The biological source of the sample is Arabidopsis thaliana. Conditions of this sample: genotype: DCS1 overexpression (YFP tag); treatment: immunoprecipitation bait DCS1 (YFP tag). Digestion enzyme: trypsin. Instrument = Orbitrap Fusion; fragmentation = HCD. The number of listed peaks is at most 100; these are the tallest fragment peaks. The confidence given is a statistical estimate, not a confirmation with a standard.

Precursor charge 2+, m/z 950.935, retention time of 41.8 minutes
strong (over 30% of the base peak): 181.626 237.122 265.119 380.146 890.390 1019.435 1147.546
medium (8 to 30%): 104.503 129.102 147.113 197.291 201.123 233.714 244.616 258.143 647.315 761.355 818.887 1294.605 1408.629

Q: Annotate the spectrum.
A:
ion	m/z
y1-H2O	129.102
y1	147.113
a2	237.122
y2-NH3	258.143
b2	265.119
b3	380.146
y6	647.315
y7	761.355
y14++	818.887
y8	890.390
y9	1019.435
y10	1147.546
y11	1294.605
y12	1408.629

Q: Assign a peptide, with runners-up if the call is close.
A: TYDLNFKEENNNGSQK (prob. 99%)

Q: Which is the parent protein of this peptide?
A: Bifunctional enolase 2/transcriptional activator (ENO2, P25696), residues 262 to 277 (not unique: other genes encoding it, 3).

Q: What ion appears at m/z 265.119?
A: What appears at m/z 265.119 is b2, namely the first 2 residues (TY), charge 1+.

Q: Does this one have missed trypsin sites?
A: Count: 1. Location: after K7.

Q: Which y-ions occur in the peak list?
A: y1, y6, y7, y8, y9, y10, y11, y12 and y14.